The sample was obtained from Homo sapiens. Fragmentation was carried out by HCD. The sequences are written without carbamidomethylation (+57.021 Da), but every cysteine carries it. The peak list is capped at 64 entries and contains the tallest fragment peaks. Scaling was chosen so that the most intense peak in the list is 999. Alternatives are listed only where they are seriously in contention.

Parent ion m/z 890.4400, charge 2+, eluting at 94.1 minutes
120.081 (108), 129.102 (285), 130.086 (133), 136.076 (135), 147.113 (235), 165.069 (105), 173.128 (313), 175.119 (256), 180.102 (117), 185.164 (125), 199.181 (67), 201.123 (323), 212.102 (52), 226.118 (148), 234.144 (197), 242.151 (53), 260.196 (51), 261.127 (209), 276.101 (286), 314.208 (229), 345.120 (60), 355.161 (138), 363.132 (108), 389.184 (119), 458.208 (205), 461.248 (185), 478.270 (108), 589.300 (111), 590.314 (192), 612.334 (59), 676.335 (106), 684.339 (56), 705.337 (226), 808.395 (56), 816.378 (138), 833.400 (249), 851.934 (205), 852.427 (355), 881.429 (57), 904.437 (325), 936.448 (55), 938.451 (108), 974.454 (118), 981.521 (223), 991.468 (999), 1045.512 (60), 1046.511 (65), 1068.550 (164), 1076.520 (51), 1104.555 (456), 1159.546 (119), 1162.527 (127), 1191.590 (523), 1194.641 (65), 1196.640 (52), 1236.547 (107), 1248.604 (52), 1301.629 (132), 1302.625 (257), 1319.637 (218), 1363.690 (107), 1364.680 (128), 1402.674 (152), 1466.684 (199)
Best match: SLIM(ox)QSISAQDENLSK (0.99)
Modifications: oxidation on M4
Molecular formula: C73H126N20O29S
Monoisotopic mass: 1778.8720 Da
Precursor error: -3.7 ppm
Intensity explained: 62%
Protein: N-alpha-acetyltransferase 25, NatB auxiliary subunit (NAA25, Q14CX7)
Position in protein: 155-170
Residues whose order the peaks leave open: S1-L2, E12-L14
Peak labels: 991.468 is y9, 1191.590 is y11, 1104.555 is y10, 904.437 is y8, 201.123 is b2, 173.128 is a2, 276.101 is internal-M(ox)Q, 129.102 is y1-H2O, 1302.625 is y12-NH3, 833.400 is y7, 147.113 is y1, 314.208 is b3, 705.337 is y6, 261.127 is internal-IM(ox), 1466.684 is y13, 234.144 is y2, 590.314 is y5, 461.248 is b4, 1402.674 is y13-CH4SO, 816.378 is y7-NH3, 130.086 is y1-NH3, 389.184 is internal-IM(ox)Q, 974.454 is y9-NH3, 589.300 is b5, 363.132 is internal-M(ox)QS, 676.335 is b6, 345.120 is internal-M(ox)QS-H2O, 612.334 is b6-CH4SO, 881.429 is precursor-H2O++